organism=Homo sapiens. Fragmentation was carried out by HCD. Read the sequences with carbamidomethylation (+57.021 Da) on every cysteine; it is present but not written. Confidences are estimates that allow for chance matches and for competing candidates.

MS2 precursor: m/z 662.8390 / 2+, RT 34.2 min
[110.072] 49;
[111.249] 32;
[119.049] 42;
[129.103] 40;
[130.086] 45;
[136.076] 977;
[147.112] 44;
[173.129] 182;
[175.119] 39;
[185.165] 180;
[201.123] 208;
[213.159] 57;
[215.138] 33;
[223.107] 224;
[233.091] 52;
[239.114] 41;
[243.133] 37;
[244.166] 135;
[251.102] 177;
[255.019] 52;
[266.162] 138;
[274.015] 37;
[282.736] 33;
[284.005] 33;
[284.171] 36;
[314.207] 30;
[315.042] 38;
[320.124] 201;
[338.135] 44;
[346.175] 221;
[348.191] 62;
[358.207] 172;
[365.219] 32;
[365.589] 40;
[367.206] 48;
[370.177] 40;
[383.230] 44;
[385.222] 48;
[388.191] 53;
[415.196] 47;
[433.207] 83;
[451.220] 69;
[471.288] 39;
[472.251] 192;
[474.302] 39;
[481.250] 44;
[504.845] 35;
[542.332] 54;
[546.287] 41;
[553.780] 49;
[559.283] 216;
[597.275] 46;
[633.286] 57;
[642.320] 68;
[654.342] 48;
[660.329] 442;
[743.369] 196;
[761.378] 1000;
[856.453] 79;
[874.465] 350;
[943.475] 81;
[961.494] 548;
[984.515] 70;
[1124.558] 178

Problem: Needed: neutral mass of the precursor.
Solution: The m/z less the proton mass (1.00728), all multiplied by 2, is 1323.663 Da.

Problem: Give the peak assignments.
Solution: 147.112 = y1+ +K, 284.171 = y2+ +H, 385.222 = y3+ +T, 472.251 = y4+ +S, 559.283 = y5+ +S, 660.329 = y6+ +T, 761.378 = y7+ +T, 874.465 = y8+ +L, 961.494 = y9+ +S, 481.250 = y9++, 1124.558 = y10+ +Y, 201.123 = b2+ +LS, 451.220 = b4+ +YS, 129.103 = y1-H2O+, 130.086 = y1-NH3+, 266.162 = y2-H2O+, 367.206 = y3-H2O+, 642.320 = y6-H2O+, 743.369 = y7-H2O+, 856.453 = y8-H2O+, 943.475 = y9-H2O+, 553.780 = y10-H2O++, 346.175 = b3-H2O+, 433.207 = b4-H2O+, 546.287 = b5-H2O+, 173.129 = a2+, 215.138 = internal LT, 223.107 = internal SY-CO, 233.091 = internal SY-H2O, 239.114 = internal TH, 251.102 = internal SY, 320.124 = internal SYS-H2O, 338.135 = internal SYS, 110.072 = Imm-H, 136.076 = Imm-Y

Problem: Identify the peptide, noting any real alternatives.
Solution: LSYSLTTSSTHK [0.99]

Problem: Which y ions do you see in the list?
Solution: y1, y2, y3, y4, y5, y6, y7, y8, y9 and y10.